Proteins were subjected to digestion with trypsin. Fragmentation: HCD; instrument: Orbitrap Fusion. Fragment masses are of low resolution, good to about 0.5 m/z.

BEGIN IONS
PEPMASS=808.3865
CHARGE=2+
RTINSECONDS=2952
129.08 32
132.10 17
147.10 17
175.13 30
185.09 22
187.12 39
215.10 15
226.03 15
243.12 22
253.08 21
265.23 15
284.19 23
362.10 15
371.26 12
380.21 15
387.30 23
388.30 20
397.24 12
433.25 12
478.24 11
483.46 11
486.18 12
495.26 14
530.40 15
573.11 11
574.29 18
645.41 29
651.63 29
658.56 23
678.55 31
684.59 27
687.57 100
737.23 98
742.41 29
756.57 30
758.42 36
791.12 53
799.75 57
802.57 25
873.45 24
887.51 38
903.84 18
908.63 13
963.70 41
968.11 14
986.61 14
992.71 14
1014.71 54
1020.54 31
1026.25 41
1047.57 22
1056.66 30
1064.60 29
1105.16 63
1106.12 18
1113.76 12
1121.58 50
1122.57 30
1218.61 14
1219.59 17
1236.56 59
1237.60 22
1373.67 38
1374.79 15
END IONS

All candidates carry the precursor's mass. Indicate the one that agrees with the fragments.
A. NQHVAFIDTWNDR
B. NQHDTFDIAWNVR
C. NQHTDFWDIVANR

B = NQHDTFDIAWNVR. Matched fragment ions of the b and y series: 7 for A, 15 for B and 8 for C.

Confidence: 0.99
Peak annotations: y1 = 175.13 | y4 = 574.29 | y5 = 645.41 | y6 = 758.42 | y7 = 873.45 | y8 = 1020.54 | y9 = 1121.58 | y10 = 1236.56 | y11 = 1373.67 | y11++ = 687.57 | b2 = 243.12 | b3 = 380.21 | b4 = 495.26 | b8++ = 486.18 | y3-NH3 = 371.26 | y10-H2O = 1218.61 | y10-NH3 = 1219.59 | b2-NH3 = 226.03 | b3-H2O = 362.10 | b4-NH3 = 478.24 | a2 = 215.10 | precursor-H2O++ = 799.75 | y9 13C = 1122.57 | y10 13C = 1237.60 | y11 13C = 1374.79